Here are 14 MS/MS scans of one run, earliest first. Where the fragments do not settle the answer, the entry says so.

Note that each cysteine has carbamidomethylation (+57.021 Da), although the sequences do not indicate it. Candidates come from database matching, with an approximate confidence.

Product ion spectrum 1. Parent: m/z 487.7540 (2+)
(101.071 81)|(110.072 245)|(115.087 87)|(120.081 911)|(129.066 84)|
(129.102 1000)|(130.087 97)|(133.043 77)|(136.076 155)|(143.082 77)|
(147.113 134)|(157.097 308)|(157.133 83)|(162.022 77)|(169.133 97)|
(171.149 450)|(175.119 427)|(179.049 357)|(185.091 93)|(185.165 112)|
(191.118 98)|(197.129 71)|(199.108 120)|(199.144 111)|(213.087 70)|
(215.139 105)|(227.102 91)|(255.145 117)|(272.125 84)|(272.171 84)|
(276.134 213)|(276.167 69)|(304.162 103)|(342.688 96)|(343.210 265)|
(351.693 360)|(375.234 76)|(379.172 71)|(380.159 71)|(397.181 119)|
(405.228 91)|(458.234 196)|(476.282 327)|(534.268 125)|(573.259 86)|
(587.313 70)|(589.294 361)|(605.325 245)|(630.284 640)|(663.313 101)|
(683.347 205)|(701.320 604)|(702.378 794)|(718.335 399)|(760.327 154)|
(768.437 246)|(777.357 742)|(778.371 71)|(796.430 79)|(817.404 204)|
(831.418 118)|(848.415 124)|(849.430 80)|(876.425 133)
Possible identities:
* GVDPETVTR as its M+1 isotope (very strong, 99%)
Explained intensity: 30%
Source protein: FAD dependent oxidoreductase domain-containing protein (DPMN_176356, A0A9D4E848)
Position in protein: 70-78
Matched peaks: 129.102 is a2, 157.097 is b2, 175.119 is y1, 272.125 is b3, 276.167 is y2, 342.688 is y6-H2O(2+), 351.693 is y6(2+), 375.234 is y3, 476.282 is y4, 587.313 is y5-H2O, 605.325 is y5, 702.378 is y6, 817.404 is y7

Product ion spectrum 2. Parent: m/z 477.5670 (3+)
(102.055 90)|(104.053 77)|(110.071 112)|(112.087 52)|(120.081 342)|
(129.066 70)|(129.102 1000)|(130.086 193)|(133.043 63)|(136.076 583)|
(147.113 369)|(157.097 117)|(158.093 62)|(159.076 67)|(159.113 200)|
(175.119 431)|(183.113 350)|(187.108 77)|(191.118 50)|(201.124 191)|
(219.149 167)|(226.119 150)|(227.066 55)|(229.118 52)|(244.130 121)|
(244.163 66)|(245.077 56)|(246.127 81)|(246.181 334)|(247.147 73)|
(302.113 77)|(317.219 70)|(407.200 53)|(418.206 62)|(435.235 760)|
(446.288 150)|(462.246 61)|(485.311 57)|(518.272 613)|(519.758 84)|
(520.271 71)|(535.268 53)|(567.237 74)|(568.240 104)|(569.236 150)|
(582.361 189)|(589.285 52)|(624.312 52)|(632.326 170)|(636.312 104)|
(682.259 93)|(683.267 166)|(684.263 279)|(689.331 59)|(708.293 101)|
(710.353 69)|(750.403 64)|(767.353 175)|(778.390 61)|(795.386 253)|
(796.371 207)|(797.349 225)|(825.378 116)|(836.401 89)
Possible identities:
* EVYDKYGEEGLK as its M+1 isotope (very strong, 99%)
Explained intensity: 31%
Source protein: J domain-containing protein (DPMN_086129, A0A9D4BDF2)
Position in protein: 62-73
Matched peaks: 102.055 is a1, 129.102 is y1-H2O, 130.086 is y1-NH3, 136.076 is immonium Y, 147.113 is y1, 159.113 is y3(2+), 201.124 is a2, 229.118 is b2, 317.219 is y3, 462.246 is y8(2+), 519.758 is y9(2+), 632.326 is y6, 795.386 is y7

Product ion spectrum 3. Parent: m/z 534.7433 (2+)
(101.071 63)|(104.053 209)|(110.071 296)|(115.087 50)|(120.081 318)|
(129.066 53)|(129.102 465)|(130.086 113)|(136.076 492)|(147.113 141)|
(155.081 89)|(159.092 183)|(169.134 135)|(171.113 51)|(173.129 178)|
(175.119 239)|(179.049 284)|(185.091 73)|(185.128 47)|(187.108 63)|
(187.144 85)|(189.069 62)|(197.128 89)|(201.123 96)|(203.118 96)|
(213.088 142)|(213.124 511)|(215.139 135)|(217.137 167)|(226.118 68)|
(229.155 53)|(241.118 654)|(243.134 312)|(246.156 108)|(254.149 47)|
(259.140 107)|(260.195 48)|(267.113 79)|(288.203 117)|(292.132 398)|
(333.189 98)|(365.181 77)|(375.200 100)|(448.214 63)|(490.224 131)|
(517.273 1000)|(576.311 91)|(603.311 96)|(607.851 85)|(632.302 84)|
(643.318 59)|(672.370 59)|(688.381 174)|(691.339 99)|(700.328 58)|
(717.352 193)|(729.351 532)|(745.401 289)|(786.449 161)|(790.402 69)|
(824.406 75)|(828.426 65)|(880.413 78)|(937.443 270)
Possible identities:
* MGYNLDEAR (very strong, 99%)
Explained intensity: 19%
Matched peaks: 104.053 is immonium M, 136.076 is immonium Y, 175.119 is y1, 189.069 is b2, 246.156 is y2, 375.200 is y3, 490.224 is y4, 603.311 is y5, 700.328 is y6-NH3, 717.352 is y6, 880.413 is y7, 937.443 is y8

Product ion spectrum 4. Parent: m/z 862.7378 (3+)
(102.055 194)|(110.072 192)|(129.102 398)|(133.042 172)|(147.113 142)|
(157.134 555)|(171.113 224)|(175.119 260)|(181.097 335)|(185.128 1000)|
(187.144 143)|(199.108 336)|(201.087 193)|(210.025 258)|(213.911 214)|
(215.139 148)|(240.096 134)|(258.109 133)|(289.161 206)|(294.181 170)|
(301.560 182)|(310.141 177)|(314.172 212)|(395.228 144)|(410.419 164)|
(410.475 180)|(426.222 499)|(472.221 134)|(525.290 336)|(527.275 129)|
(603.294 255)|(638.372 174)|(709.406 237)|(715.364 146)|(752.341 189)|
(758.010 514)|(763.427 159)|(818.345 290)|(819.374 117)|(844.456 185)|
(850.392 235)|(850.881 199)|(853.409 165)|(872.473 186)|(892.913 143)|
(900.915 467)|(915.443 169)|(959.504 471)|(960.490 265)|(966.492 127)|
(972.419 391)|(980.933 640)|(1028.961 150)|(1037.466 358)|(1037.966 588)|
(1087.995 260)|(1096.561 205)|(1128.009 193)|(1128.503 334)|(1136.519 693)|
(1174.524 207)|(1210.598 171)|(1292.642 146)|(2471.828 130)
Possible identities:
* IAEPTLCTNCNTNHSYALVHNR as its M+1 isotope (very strong, 99%)
Explained intensity: 65%
Source protein: DNA replication licensing factor MCM4 (DPMN_179820, A0A9D4EHU2)
Position in protein: 320-341
Matched peaks: 102.055 is immonium E, 110.072 is immonium H, 133.042 is immonium C(cam), 157.134 is a2, 171.113 is int(PT-CO), 175.119 is y1, 181.097 is int(PT-H2O), 185.128 is b2, 187.144 is int(TL-CO), 199.108 is int(PT), 201.087 is int(AE), 215.139 is int(TL), 289.161 is y2, 314.172 is b3, 426.222 is y3, 472.221 is int(PTLC), 525.290 is y4, 638.372 is y5, 709.406 is y6, 850.392 is y14(2+), 872.473 is y7, 900.915 is y15(2+), 959.504 is y8, 972.419 is y16-NH3(2+), 980.933 is y16(2+), 1028.961 is y17-NH3(2+), 1037.466 is y17(2+), 1037.966 is y17(2+) isotope, 1087.995 is y18(2+), 1096.561 is y9, 1128.009 is y19-NH3(2+), 1128.503 is y19-NH3(2+) isotope, 1136.519 is y19(2+), 1210.598 is y10

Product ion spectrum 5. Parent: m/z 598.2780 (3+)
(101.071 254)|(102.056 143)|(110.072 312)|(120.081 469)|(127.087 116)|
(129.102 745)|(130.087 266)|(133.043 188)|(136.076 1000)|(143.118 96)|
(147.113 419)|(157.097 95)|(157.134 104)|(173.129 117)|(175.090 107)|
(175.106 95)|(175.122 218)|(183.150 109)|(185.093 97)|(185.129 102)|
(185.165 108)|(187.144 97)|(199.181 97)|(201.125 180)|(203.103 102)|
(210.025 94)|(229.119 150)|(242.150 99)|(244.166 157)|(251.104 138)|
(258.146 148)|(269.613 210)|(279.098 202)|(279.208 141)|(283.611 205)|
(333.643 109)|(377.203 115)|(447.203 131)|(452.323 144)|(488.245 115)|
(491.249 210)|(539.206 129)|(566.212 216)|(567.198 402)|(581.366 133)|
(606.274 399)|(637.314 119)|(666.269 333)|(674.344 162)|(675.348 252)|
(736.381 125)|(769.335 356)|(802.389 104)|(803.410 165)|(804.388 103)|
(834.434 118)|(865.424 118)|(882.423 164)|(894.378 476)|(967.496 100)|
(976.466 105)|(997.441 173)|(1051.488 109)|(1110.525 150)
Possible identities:
* QGCTHVLDLYDNSE(+14.02)K (moderate, 75%)
Matched peaks: 101.071 is a1, 110.072 is immonium H, 129.102 is y1-H2O, 130.087 is y1-NH3, 133.043 is immonium C(cam), 136.076 is immonium Y, 147.113 is y1, 201.125 is int(LD-CO), 229.119 is int(LD), 251.104 is int(YD-CO), 279.098 is int(YD), 283.611 is b5-H2O(2+), 333.643 is b6-NH3(2+), 377.203 is y3, 447.203 is b8-H2O(2+), 491.249 is y4, 566.212 is b5-H2O, 567.198 is b5-NH3, 606.274 is y5, 666.269 is b6-NH3, 769.335 is y6, 882.423 is y7, 894.378 is b8-NH3, 997.441 is y8, 1110.525 is y9

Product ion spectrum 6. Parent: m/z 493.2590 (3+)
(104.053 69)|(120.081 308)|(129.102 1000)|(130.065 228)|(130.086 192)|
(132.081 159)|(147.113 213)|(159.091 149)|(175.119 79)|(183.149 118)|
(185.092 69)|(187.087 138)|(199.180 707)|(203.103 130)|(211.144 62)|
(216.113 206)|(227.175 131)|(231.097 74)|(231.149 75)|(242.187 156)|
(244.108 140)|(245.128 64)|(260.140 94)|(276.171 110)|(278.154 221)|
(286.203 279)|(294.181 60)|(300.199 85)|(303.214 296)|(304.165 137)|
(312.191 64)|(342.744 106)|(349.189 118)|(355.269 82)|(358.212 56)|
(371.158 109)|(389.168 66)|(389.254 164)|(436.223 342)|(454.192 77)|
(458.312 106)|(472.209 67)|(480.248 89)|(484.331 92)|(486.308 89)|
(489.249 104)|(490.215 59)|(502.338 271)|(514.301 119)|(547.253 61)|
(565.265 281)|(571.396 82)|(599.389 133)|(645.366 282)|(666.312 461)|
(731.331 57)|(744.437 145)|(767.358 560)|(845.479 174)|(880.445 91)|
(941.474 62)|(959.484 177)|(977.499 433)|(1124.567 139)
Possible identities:
* GWTTWTVGAVDKR as its M+1 isotope (strong, 85%)
Explained intensity: 13%
Matched peaks: 159.091 is immonium W, 175.119 is y1, 216.113 is a2, 244.108 is b2, 303.214 is y2, 645.366 is y6, 744.437 is y7, 845.479 is y8

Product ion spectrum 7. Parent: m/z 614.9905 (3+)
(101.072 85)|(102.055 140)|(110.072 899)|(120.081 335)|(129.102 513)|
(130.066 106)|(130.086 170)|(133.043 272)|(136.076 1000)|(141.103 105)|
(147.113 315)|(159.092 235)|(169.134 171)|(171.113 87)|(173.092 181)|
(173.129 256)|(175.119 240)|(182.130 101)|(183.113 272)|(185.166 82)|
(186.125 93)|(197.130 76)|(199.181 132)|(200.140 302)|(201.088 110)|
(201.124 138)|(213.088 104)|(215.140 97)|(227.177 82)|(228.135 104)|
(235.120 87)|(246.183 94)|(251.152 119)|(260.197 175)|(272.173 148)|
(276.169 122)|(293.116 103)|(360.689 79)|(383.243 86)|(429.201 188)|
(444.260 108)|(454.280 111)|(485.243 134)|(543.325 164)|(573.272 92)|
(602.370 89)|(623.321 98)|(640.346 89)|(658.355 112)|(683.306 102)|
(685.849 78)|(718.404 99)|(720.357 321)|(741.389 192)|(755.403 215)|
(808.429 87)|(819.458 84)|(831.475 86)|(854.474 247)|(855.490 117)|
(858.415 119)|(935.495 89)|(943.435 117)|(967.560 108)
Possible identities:
* QVYEAFHILTADAHVK as its M+1 isotope (very strong, 99%)
Explained intensity: 56%
Source protein: Succinate--CoA ligase [GDP-forming] subunit beta, mitochondrial (DPMN_121288, A0A9D4GLT5)
Position in protein: 333-348
Matched peaks: 101.072 is a1, 102.055 is immonium E, 110.072 is immonium H, 120.081 is immonium F, 129.102 is y1-H2O, 130.086 is y1-NH3, 136.076 is immonium Y, 147.113 is y1, 173.092 is int(TA), 197.130 is int(LT-H2O), 199.181 is int(IL-CO), 200.140 is a2, 201.088 is int(EA), 215.140 is int(LT), 227.177 is int(IL), 228.135 is b2, 246.183 is y2, 251.152 is int(HI), 293.116 is int(YE), 383.243 is y3, 429.201 is b7-H2O(2+), 454.280 is y4, 573.272 is b5-H2O, 623.321 is y6-NH3, 640.346 is y6, 685.849 is b12-H2O(2+), 741.389 is y7, 854.474 is y8, 967.560 is y9

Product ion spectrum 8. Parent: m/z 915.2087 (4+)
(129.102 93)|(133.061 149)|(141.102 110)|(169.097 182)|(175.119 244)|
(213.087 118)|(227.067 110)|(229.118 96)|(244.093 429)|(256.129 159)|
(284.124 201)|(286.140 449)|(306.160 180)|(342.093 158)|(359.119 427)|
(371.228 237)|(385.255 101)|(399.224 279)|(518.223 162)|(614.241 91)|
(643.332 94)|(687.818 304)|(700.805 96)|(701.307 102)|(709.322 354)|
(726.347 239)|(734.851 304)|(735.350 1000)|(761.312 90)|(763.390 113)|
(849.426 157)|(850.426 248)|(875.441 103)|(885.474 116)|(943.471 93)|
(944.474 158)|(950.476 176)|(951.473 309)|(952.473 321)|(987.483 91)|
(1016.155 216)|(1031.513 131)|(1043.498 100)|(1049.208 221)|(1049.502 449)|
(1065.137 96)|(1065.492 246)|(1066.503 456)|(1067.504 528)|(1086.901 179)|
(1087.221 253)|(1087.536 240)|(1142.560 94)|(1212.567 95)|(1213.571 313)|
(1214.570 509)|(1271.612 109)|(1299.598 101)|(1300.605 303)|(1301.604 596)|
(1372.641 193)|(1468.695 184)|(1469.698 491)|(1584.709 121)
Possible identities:
* IDGLIVSNTTVSRPDSLQSCNKEEQGGLSGEPLR as its M+1 isotope (moderate, 65%)
* IDGLIVSN(+0.98)TTVSRPDSLQSCNKEEQGGLSGEPLR (very weak, 10%)
* IDGLIVSNTTVSRPDSLQSCN(+0.98)KEEQGGLSGEPLR (very weak, 10%)
The extra dalton could be deamidation or an isotope peak.
Source protein: Dihydroorotate dehydrogenase (quinone), mitochondrial (DPMN_173879, A0A9D4E2E8)
Position in protein: 313-346
Matched peaks (best match): 175.119 is y1, 229.118 is b2, 286.140 is b3, 371.228 is a4, 385.255 is y3, 399.224 is b4, 735.350 is y20(3+), 885.474 is y9, 1016.155 is y28(3+), 1271.612 is y12

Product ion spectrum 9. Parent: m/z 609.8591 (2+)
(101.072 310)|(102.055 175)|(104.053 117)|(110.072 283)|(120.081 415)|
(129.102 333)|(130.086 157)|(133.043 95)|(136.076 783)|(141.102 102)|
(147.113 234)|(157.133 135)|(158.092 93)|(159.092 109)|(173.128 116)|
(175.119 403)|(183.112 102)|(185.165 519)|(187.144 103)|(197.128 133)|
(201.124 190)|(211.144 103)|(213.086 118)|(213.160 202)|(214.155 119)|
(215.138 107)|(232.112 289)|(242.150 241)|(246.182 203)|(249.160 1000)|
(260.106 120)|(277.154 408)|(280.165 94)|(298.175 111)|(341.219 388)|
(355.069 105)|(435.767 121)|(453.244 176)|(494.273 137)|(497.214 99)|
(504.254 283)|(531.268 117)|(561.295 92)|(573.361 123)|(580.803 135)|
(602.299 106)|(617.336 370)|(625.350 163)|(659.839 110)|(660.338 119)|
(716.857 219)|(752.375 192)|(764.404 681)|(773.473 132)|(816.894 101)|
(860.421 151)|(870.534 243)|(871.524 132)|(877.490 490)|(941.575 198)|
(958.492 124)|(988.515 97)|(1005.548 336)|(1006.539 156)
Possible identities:
* VIQLFLTNNR as its M+1 isotope (strong, 90%)
Explained intensity: 34%
Source protein: Uncharacterized protein (DPMN_067999, A0A9D3Z0R5)
Position in protein: 121-130
Matched peaks: 101.072 is immonium Q, 120.081 is immonium F, 158.092 is y1-NH3, 175.119 is y1, 185.165 is a2, 213.160 is b2, 341.219 is b3, 494.273 is y8-H2O(2+), 504.254 is y4, 617.336 is y5, 764.404 is y6, 877.490 is y7, 988.515 is y8-NH3, 1005.548 is y8

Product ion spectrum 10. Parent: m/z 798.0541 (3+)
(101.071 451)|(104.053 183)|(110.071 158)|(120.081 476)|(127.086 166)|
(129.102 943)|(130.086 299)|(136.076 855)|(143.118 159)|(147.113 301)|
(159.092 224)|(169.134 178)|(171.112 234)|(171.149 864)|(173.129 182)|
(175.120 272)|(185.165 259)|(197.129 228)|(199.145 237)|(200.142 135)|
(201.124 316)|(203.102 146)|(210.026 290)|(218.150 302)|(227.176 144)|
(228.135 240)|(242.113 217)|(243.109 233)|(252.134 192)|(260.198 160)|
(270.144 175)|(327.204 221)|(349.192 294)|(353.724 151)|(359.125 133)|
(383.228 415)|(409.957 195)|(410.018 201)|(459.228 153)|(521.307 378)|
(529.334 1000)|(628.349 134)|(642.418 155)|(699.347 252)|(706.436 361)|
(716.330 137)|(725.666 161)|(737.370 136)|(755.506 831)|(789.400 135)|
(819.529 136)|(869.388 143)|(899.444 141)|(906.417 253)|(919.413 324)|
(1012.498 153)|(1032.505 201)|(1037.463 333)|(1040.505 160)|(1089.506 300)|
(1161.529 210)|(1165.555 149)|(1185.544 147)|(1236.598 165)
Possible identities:
* VVQNIDEEDLAKMDVDDIMAK as its M+1 isotope (very strong, 98%)
Explained intensity: 33%
Source protein: Eukaryotic translation initiation factor 3 subunit A (DPMN_164992, A0A9D4EW33)
Position in protein: 655-675
Matched peaks: 101.071 is immonium Q, 104.053 is immonium M, 129.102 is y1-H2O, 130.086 is y1-NH3, 147.113 is y1, 171.149 is a2, 199.145 is b2, 200.142 is y2-H2O, 201.124 is y2-NH3, 218.150 is y2, 327.204 is b3, 349.192 is y3, 906.417 is y8, 919.413 is y16(2+), 1037.463 is y9, 1165.555 is y10, 1236.598 is y11

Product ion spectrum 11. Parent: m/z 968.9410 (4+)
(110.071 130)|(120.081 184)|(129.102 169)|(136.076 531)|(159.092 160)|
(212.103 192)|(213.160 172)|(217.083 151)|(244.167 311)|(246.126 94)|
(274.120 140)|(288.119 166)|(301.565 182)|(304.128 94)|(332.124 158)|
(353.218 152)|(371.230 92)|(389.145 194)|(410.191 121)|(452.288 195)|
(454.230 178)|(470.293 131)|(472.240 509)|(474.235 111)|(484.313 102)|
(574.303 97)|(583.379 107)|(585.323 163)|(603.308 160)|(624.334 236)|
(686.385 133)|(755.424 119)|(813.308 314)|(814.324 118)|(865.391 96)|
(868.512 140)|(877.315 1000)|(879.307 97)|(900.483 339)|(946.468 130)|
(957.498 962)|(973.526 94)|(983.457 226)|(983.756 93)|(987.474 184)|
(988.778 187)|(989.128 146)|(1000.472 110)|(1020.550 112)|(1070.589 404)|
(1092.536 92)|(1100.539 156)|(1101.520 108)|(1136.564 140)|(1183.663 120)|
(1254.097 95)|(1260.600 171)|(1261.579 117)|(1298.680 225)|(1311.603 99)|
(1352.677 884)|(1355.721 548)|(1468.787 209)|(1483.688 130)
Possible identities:
* EGYGLSWNPNMN(+0.98)GHLLSASDDHTICLWDINTNPK as its M+2 isotope (moderate, 75%)
* EGYGLSWN(+0.98)PNMNGHLLSASDDHTICLWDINTNPK as its M+2 isotope (very weak, 5%)
* EGYGLSWNPN(+0.98)MNGHLLSASDDHTICLWDINTNPK as its M+2 isotope (very weak, 5%)
Source protein: Histone-binding protein RBBP4-like N-terminal domain-containing protein (DPMN_054108, A0A9D4CNW6)
Position in protein: 180-213
Matched peaks (best match): 110.071 is immonium H, 129.102 is y1-H2O, 136.076 is immonium Y, 159.092 is immonium W, 244.167 is y2, 332.124 is b3-H2O, 389.145 is b4-H2O, 686.385 is y6, 987.474 is y8, 988.778 is y26(3+), 1000.472 is y17(2+), 1100.539 is y19(2+), 1254.097 is y22(2+), 1260.600 is y10, 1311.603 is y23(2+)

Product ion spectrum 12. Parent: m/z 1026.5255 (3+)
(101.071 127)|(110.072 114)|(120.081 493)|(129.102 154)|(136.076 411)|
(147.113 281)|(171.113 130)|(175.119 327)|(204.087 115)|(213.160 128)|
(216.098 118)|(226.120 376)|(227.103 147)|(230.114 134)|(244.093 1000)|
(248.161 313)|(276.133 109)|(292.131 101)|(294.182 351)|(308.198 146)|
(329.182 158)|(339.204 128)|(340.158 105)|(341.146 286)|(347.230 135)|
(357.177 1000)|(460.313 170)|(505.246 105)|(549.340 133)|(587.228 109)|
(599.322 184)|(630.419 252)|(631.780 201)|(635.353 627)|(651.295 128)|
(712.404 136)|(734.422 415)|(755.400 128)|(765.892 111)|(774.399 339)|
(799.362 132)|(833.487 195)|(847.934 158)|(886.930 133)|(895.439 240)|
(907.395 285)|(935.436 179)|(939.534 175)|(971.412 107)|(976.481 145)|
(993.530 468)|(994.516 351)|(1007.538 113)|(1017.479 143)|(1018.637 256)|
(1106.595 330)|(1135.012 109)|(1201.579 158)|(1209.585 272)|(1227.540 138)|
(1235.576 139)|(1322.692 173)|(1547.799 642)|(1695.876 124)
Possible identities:
* LAGPPIYQVSFNPQDNTQLCVVGNGIFK as its M+1 isotope (strong, 85%)
Explained intensity: 40%
Source protein: EML-like second beta-propeller domain-containing protein (DPMN_105271, A0A9D4K318)
Position in protein: 146-173
Matched peaks: 101.071 is immonium Q, 120.081 is immonium F, 129.102 is y1-H2O, 136.076 is immonium Y, 147.113 is y1, 226.120 is int(AGP), 294.182 is y2, 308.198 is int(PPI), 339.204 is b4, 341.146 is int(PQD), 549.340 is b6, 599.322 is int(PPIYQ), 635.353 is y6, 712.404 is b7, 734.422 is y7, 833.487 is y8, 886.930 is y16-NH3(2+), 895.439 is y16(2+), 939.534 is b9, 976.481 is y9-NH3, 993.530 is y9, 1017.479 is y18-NH3(2+), 1106.595 is y10

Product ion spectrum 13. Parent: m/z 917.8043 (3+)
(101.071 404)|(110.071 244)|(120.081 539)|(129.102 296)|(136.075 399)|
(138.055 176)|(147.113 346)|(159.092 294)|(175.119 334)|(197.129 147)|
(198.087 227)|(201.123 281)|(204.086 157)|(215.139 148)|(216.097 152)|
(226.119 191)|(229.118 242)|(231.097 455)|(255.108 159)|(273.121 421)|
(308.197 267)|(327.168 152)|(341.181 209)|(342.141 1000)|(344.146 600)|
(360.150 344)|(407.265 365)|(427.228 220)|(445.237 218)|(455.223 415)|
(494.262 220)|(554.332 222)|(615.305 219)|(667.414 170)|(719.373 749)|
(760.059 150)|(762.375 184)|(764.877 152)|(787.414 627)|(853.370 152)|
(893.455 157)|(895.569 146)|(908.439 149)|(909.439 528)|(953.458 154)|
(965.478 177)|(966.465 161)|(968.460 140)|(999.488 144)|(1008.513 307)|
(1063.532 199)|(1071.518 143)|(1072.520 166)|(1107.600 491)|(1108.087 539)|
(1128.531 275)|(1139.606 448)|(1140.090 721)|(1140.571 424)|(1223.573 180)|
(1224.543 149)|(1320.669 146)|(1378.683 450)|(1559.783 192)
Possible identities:
* SGQSIPPIVFLQVFHM(+15.99)AYPQFAEK as its M+1 isotope (moderate, 75%)
Matched peaks: 101.071 is immonium Q, 110.071 is immonium H, 120.081 is immonium F, 129.102 is y1-H2O, 136.075 is immonium Y, 147.113 is y1, 255.108 is b3-H2O, 273.121 is b3, 308.197 is int(IPP), 342.141 is b4-H2O, 360.150 is b4, 407.265 is int(PPIV), 455.223 is b5-H2O, 494.262 is y4, 554.332 is int(PPIVF), 667.414 is int(PPIVFL), 719.373 is y6, 953.458 is y8, 1139.606 is y19(2+)

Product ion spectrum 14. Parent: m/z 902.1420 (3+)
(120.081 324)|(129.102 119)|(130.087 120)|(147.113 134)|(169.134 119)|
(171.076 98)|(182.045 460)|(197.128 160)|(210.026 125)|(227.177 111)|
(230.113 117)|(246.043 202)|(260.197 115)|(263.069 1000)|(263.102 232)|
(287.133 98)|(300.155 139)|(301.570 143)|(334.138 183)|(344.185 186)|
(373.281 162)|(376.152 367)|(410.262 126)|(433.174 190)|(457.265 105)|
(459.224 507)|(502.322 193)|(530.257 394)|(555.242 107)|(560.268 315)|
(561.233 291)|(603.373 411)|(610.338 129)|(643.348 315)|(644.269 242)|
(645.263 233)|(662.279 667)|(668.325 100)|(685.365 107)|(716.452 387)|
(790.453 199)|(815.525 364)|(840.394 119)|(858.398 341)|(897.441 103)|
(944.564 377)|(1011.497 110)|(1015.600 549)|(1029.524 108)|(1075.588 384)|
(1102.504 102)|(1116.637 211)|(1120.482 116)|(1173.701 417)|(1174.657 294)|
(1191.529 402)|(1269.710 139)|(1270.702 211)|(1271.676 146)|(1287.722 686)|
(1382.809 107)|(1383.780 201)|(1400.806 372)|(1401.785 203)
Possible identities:
* DMLGQ(+0.98)TPLFDAILNGTAEVLTELLK as its M+1 isotope (moderate, 70%)
* DMLGQTPLFDAILNGTAEVLTELLK as its M+2 isotope (very weak, 15%)
* DMLGQTPLFDAILN(+0.98)GTAEVLTELLK as its M+1 isotope (very weak, 5%)
The extra dalton could be deamidation or an isotope peak.
Matched peaks (best match): 120.081 is immonium F, 129.102 is y1-H2O, 130.087 is y1-NH3, 147.113 is y1, 230.113 is int(GTA), 260.197 is y2, 300.155 is int(LGQ(+0.98)), 334.138 is int(FDA), 373.281 is y3, 457.265 is int(LTEL), 502.322 is y4, 603.373 is y5, 716.452 is y6, 815.525 is y7, 944.564 is y8, 1015.600 is y9, 1116.637 is y10, 1269.710 is y12-H2O, 1270.702 is y12-NH3, 1287.722 is y12, 1382.809 is y13-H2O, 1383.780 is y13-NH3, 1400.806 is y13

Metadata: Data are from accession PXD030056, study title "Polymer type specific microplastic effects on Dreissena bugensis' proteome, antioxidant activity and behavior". The sample material stems from Dreissena rostriformis bugensis. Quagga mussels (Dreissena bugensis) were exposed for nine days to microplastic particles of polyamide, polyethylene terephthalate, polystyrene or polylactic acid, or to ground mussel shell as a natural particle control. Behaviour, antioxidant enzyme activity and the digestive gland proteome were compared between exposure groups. Recorded for this sample: material: digestive gland. Digestion protease: trypsin. The measurements were made on Q Exactive HF-X.